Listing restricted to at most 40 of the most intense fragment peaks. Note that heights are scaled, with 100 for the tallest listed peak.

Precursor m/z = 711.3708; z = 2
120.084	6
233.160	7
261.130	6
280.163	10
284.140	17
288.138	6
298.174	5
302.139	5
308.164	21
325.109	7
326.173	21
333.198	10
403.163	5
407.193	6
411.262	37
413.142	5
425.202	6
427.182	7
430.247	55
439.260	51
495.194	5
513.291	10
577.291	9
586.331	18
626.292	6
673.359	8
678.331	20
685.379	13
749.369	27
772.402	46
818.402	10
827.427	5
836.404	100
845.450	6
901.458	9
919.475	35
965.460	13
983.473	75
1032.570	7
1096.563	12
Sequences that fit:
- (-17.03)-QTLLFSATM(+15.99)PWK (99%)
Chemical formula: C67H100N14O18S | Mass error: +14.7 ppm | Backbone bonds with an ion: 8 of 11 | Order not shown by the fragments: Q1-L3, W11-K12
Peak assignments:
* 120.084 = immonium F
* 284.140 = int(PW)
* 298.174 = a3
* 308.164 = b3-H2O
* 326.173 = b3
* 333.198 = y2
* 407.193 = int(FSAT)
* 411.262 = a4
* 430.247 = y3
* 439.260 = b4
* 577.291 = y4
* 586.331 = b5
* 673.359 = b6
* 678.331 = y5
* 749.369 = y6
* 772.402 = y7-CH4SO
* 818.402 = y7-H2O
* 827.427 = b8-H2O
* 836.404 = y7
* 845.450 = b8
* 919.475 = y8-CH4SO
* 965.460 = y8-H2O
* 983.473 = y8
* 1096.563 = y9

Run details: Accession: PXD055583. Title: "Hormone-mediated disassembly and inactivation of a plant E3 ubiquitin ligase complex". This one is from Arabidopsis thaliana. Samples loaded on concentrator gel, in-gel trypsin digestion (Bruker Proteineer); nanoLC on BEH C18 column, 150 min gradient; TripleTOF 5600, positive ESI, information-dependent acquisition. The proteins underwent trypsin digestion. Instrument used: TripleTOF 5600.